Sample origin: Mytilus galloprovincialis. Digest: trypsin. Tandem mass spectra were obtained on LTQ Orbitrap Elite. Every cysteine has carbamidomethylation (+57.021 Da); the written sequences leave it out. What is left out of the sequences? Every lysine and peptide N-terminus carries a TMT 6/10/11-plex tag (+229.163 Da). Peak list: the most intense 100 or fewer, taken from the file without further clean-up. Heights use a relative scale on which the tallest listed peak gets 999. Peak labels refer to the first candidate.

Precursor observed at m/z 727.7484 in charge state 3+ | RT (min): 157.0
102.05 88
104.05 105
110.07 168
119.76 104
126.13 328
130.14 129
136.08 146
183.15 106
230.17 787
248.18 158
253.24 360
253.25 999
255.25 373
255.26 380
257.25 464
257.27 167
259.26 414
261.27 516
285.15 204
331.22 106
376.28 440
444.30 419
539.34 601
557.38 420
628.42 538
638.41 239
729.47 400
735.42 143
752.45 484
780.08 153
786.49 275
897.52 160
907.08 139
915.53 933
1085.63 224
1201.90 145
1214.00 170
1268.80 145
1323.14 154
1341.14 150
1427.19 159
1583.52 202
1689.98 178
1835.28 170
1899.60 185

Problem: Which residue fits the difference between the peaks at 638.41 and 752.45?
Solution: The spacing of 114.04 matches asparagine (N), whose residue mass is 114.04.

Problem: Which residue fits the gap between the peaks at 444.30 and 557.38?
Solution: The gap is 113.08, which matches leucine or isoleucine (L/I), residue mass 113.08.

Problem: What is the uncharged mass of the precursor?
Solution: Neutral mass = 3 × (m/z − 1.00728) = 2180.223 Da.

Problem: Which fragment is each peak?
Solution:
- y1, 376.28
- y2, 539.34
- y3, 638.41
- y4, 752.45
- b1, 331.22
- b2, 444.30
- b3, 557.38
- b4, 628.42
- b5, 729.47
- b6, 786.49
- b7, 915.53
- b9, 1085.63
- y4-NH3, 735.42
- b7-H2O, 897.52
- LGN internal, 285.15
- immonium E, 102.05
- immonium M, 104.05
- immonium Y, 136.08
- intact tag, 230.17
- tag reporter, 126.13
- tag reporter, 130.14

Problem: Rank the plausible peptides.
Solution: TILATGELGNMVNVYK (0.99)